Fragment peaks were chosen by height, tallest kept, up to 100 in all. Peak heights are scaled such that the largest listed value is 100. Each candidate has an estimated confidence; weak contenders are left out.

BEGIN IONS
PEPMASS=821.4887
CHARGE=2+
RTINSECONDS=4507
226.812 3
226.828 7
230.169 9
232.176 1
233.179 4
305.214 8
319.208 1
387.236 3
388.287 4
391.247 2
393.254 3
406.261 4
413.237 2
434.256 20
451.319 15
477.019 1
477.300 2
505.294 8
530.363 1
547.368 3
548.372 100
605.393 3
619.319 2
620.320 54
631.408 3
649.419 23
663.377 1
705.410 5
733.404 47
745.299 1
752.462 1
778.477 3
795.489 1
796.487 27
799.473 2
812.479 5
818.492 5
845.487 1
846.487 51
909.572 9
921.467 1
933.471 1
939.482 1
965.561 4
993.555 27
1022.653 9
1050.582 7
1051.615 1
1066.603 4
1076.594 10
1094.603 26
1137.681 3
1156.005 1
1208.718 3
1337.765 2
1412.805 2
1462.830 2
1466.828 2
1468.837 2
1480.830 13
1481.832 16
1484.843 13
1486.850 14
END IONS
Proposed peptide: (+304.21)-EADLIFTPK(+304.21)
How sure: 99%
Next best: nothing close
Formula: C64[13C]14H126N12[15N]4O21
Share of listed intensity explained: 78%
Bonds covered: 8 of 8
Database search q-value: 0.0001
Protein: Putative outer membrane protein (Bd3059, Q6MIT9)
Species: Bdellovibrio bacteriovorus
Measured neutral mass: 1640.963 Da
Residues whose order the peaks leave open: none
Labelled peaks: intact tag (305.214), a1 (406.261), int ADLI (413.237), b1 (434.256), y1 (451.319), a2 (477.300), b2 (505.294), y2-H2O (530.363), y2 (548.372), b3 (620.320), y3-H2O (631.408), y3 (649.419), a4 (705.410), b4 (733.404), y4-H2O (778.477), y4 (796.487), parent-H2O++ (812.479), a5 (818.492), b5 (846.487), y5 (909.572), a6 (965.561), b6 (993.555), y6 (1022.653), a7 (1066.603), b7-H2O (1076.594), b7 (1094.603), y7 (1137.681), y8 (1208.718)

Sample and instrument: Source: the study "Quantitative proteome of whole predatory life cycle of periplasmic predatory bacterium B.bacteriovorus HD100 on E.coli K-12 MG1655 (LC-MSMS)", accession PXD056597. Organism: Bdellovibrio bacteriovorus HD100. Experimental condition: strain: HD100 and K-12 MG1655; material: cell pellet; genotype: wild type; medium: Ca/HEPES buffer. The protease used was trypsin. The data come from Orbitrap Fusion Lumos.